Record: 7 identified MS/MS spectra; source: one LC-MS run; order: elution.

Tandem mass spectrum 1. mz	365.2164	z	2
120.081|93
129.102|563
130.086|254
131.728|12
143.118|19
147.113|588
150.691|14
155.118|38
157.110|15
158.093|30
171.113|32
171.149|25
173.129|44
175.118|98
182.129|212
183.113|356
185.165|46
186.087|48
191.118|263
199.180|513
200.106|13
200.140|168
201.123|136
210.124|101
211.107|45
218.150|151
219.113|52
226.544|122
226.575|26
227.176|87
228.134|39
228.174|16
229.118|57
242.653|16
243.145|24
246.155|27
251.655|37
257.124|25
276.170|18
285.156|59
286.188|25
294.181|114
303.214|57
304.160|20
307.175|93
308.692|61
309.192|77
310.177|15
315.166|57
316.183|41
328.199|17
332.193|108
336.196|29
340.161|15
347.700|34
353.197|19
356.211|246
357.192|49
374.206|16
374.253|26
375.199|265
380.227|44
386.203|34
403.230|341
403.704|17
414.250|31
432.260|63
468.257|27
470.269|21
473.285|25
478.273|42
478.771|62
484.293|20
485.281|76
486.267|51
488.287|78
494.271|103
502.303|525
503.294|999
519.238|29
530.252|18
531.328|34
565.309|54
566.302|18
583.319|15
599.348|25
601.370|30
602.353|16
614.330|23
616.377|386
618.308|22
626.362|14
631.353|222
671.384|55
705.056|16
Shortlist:
* QVVANAK [99%]
Calculated mass: 728.4181 Da
Precursor mass error: +0.2 ppm
Bond coverage: 6 of 6
Peak assignments:
| m/z | ion |
|---|---|
| 147.113 | y1 |
| 218.150 | y2 |
| 332.193 | y3 |
| 403.230 | y4 |
| 502.303 | y5 |
| 251.655 | y5++ |
| 601.370 | y6 |
| 228.134 | b2 |
| 583.319 | b6 |
| 129.102 | y1-H2O |
| 130.086 | y1-NH3 |
| 201.123 | y2-NH3 |
| 315.166 | y3-NH3 |
| 386.203 | y4-NH3 |
| 210.124 | b2-H2O |
| 211.107 | b2-NH3 |
| 309.192 | b3-H2O |
| 310.177 | b3-NH3 |
| 380.227 | b4-H2O |
| 494.271 | b5-H2O |
| 565.309 | b6-H2O |
| 200.140 | a2 |
| 356.211 | precursor-H2O++ |
| 257.124 | internal-ANA |
| 285.156 | internal-VAN |

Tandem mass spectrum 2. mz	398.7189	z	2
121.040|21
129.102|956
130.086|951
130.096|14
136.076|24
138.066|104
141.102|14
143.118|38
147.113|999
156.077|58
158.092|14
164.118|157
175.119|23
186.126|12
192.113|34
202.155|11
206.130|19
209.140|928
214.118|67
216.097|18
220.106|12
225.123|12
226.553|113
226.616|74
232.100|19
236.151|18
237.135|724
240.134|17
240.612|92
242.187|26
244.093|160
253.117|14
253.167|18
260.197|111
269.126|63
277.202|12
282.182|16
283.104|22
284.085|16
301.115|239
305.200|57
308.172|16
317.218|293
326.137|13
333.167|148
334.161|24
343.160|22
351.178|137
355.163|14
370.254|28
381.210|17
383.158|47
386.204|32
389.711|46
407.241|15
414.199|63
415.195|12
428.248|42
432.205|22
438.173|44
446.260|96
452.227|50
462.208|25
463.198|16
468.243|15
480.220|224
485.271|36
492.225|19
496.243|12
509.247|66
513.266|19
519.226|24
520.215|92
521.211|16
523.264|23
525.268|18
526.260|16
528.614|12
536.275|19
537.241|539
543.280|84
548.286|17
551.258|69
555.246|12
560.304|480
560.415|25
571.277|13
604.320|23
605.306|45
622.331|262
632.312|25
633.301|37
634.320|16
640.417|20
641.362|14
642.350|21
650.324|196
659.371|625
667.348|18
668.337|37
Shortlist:
* HVNEGLK [99%]
Calculated mass: 795.4239 Da
Precursor mass error: -0.8 ppm
Bond coverage: 6 of 6
Peak assignments:
| m/z | ion |
|---|---|
| 147.113 | y1 |
| 260.197 | y2 |
| 317.218 | y3 |
| 446.260 | y4 |
| 560.304 | y5 |
| 659.371 | y6 |
| 237.135 | b2 |
| 351.178 | b3 |
| 480.220 | b4 |
| 240.612 | b4++ |
| 537.241 | b5 |
| 269.126 | b5++ |
| 650.324 | b6 |
| 129.102 | y1-H2O |
| 130.086 | y1-NH3 |
| 242.187 | y2-H2O |
| 428.248 | y4-H2O |
| 543.280 | y5-NH3 |
| 641.362 | y6-H2O |
| 642.350 | y6-NH3 |
| 333.167 | b3-H2O |
| 462.208 | b4-H2O |
| 463.198 | b4-NH3 |
| 232.100 | b4-NH3++ |
| 519.226 | b5-H2O |
| 520.215 | b5-NH3 |
| 632.312 | b6-H2O |
| 633.301 | b6-NH3 |
| 209.140 | a2 |
| 452.227 | a4 |
| 509.247 | a5 |
| 622.331 | a6 |
| 389.711 | precursor-H2O++ |
| 214.118 | internal-VN |
| 216.097 | internal-NE-CO |
| 244.093 | internal-NE |
| 283.104 | internal-NEG-H2O |
| 301.115 | internal-NEG |
| 343.160 | internal-VNE |
| 414.199 | internal-NEGL |

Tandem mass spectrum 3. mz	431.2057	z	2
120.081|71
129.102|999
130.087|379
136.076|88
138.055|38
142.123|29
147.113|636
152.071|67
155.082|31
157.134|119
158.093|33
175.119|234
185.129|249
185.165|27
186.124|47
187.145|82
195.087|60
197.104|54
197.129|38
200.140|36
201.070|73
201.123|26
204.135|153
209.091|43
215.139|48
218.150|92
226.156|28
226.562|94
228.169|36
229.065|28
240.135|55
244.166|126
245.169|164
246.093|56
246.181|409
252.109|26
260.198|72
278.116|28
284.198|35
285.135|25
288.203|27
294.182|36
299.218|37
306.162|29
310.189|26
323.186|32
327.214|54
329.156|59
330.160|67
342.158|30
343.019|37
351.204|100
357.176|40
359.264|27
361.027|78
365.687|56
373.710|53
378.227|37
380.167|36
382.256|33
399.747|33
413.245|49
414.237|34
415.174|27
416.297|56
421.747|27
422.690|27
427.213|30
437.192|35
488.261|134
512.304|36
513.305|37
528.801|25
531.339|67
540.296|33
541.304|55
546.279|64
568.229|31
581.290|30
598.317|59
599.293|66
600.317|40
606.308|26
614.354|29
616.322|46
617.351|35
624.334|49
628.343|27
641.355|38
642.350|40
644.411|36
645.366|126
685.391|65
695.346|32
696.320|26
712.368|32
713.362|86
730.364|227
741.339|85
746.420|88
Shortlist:
* MNQHGFK [99%]
Calculated mass: 860.3963 Da
Precursor mass error: +0.6 ppm
Bond coverage: 6 of 6
Peak assignments:
| m/z | ion |
|---|---|
| 147.113 | y1 |
| 294.182 | y2 |
| 351.204 | y3 |
| 488.261 | y4 |
| 616.322 | y5 |
| 730.364 | y6 |
| 365.687 | y6++ |
| 246.093 | b2 |
| 568.229 | b5 |
| 129.102 | y1-H2O |
| 130.087 | y1-NH3 |
| 599.293 | y5-NH3 |
| 357.176 | y6-NH3++ |
| 229.065 | b2-NH3 |
| 422.690 | precursor-NH3++ |
| 342.158 | internal-HGF |
| 380.167 | internal-NQH |
| 437.192 | internal-NQHG |
| 120.081 | imm(F) |

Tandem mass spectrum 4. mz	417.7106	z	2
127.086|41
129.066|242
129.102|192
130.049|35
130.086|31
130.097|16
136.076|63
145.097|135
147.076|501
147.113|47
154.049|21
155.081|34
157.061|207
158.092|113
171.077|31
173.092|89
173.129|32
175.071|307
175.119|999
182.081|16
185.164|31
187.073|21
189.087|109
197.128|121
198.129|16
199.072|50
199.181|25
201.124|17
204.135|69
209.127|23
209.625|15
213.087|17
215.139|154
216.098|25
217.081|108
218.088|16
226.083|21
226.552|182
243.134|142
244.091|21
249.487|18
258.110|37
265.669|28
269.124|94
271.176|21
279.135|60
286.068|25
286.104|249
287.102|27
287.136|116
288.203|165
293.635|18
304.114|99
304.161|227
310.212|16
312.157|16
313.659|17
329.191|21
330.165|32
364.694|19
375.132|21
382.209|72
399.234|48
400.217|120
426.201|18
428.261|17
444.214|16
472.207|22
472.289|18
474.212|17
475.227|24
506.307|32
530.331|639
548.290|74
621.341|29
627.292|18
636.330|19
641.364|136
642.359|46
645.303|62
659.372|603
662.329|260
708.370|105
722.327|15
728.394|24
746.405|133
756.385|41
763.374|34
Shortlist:
* ATNEMLR [95%]
Calculated mass: 833.4065 Da
Precursor mass error: +0.1 ppm
Bond coverage: 5 of 6
Peak assignments:
| m/z | ion |
|---|---|
| 175.119 | y1 |
| 288.203 | y2 |
| 548.290 | y4 |
| 662.329 | y5 |
| 763.374 | y6 |
| 173.092 | b2 |
| 287.136 | b3 |
| 158.092 | y1-NH3 |
| 271.176 | y2-NH3 |
| 645.303 | y5-NH3 |
| 155.081 | b2-H2O |
| 269.124 | b3-H2O |
| 145.097 | a2 |
| 375.132 | internal-NEM |

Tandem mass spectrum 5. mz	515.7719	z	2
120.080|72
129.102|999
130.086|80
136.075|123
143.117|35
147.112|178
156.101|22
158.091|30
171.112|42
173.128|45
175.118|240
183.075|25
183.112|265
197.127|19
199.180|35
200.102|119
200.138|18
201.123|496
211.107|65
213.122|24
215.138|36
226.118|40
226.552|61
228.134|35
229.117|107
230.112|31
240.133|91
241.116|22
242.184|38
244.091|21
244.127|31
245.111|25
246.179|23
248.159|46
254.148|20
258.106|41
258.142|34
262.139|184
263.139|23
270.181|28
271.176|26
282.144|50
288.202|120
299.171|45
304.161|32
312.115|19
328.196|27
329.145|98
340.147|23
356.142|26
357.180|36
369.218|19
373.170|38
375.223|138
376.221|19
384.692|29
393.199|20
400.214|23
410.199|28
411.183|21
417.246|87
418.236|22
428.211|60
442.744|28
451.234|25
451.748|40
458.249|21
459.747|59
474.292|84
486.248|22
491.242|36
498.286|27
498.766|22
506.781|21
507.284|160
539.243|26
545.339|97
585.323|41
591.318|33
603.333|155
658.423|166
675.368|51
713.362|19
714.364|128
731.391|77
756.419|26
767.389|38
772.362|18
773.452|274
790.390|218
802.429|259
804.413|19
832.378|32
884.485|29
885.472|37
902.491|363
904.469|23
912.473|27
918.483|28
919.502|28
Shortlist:
* EVAQEVIDK [99%]
Calculated mass: 1029.5342 Da
Precursor mass error: -4.8 ppm
Bond coverage: 7 of 8
Peak assignments:
| m/z | ion |
|---|---|
| 147.112 | y1 |
| 262.139 | y2 |
| 375.223 | y3 |
| 474.292 | y4 |
| 603.333 | y5 |
| 731.391 | y6 |
| 802.429 | y7 |
| 229.117 | b2 |
| 428.211 | b4 |
| 129.102 | y1-H2O |
| 130.086 | y1-NH3 |
| 244.127 | y2-H2O |
| 245.111 | y2-NH3 |
| 585.323 | y5-H2O |
| 714.364 | y6-NH3 |
| 211.107 | b2-H2O |
| 282.144 | b3-H2O |
| 410.199 | b4-H2O |
| 411.183 | b4-NH3 |
| 539.243 | b5-H2O |
| 201.123 | a2 |
| 299.171 | internal-VAQ |
| 329.145 | internal-AQE |

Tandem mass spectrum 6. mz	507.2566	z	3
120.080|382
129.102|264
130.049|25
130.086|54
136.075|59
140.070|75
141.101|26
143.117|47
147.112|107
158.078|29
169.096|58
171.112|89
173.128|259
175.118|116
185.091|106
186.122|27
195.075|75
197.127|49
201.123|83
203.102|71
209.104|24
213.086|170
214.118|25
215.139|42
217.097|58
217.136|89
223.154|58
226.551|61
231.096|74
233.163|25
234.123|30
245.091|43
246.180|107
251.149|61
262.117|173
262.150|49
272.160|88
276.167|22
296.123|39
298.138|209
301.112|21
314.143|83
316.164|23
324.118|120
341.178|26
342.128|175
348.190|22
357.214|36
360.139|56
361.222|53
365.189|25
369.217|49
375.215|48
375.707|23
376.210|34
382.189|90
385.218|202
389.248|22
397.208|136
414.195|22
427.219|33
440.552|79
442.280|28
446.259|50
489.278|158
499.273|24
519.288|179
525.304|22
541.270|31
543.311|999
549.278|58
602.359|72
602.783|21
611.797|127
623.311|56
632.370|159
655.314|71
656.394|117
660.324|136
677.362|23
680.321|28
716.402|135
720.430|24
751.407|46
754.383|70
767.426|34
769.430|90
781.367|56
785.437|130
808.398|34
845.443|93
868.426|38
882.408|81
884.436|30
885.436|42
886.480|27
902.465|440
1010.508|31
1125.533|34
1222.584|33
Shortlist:
* TVPPDKTTMC(cam)ITR [90%]
Calculated mass: 1518.7534 Da
Precursor mass error: -3.6 ppm
Bond coverage: 11 of 12
Peak assignments:
| m/z | ion |
|---|---|
| 175.118 | y1 |
| 276.167 | y2 |
| 389.248 | y3 |
| 549.278 | y4 |
| 680.321 | y5 |
| 781.367 | y6 |
| 882.408 | y7 |
| 1010.508 | y8 |
| 1125.533 | y9 |
| 1222.584 | y10 |
| 611.797 | y10++ |
| 660.324 | y11++ |
| 440.552 | y11+++ |
| 201.123 | b2 |
| 186.122 | y3-H2O++ |
| 173.128 | a2 |

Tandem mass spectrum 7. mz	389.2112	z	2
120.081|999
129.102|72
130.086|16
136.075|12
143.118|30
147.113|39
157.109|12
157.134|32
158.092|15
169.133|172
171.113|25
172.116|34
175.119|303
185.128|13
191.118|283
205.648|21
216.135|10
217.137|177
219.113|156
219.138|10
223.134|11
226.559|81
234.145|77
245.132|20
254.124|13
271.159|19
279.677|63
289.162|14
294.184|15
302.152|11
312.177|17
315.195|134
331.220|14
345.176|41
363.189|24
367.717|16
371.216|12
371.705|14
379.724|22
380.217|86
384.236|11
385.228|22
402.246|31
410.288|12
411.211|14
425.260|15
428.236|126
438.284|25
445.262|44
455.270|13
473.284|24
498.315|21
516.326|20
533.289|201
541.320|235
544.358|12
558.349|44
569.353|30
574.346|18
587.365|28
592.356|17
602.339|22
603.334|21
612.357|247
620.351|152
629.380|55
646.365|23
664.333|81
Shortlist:
* LMGIESK [90%]
Calculated mass: 776.4102 Da
Precursor mass error: -3.1 ppm
Bond coverage: 6 of 6
Peak assignments:
| m/z | ion |
|---|---|
| 147.113 | y1 |
| 234.145 | y2 |
| 363.189 | y3 |
| 533.289 | y5 |
| 664.333 | y6 |
| 245.132 | b2 |
| 302.152 | b3 |
| 129.102 | y1-H2O |
| 130.086 | y1-NH3 |
| 216.135 | y2-H2O |
| 345.176 | y3-H2O |
| 217.137 | a2 |

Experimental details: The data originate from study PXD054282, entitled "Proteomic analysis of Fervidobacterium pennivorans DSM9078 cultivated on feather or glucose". Taxonomy: Fervidobacterium pennivorans DSM 9078. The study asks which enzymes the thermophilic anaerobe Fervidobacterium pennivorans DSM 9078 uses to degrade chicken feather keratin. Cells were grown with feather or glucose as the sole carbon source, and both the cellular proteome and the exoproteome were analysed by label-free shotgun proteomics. The sample: strain: DSM 9078; genome: CP003260. Digestion was done with trypsin. Instrument of acquisition: Orbitrap Exploris 480.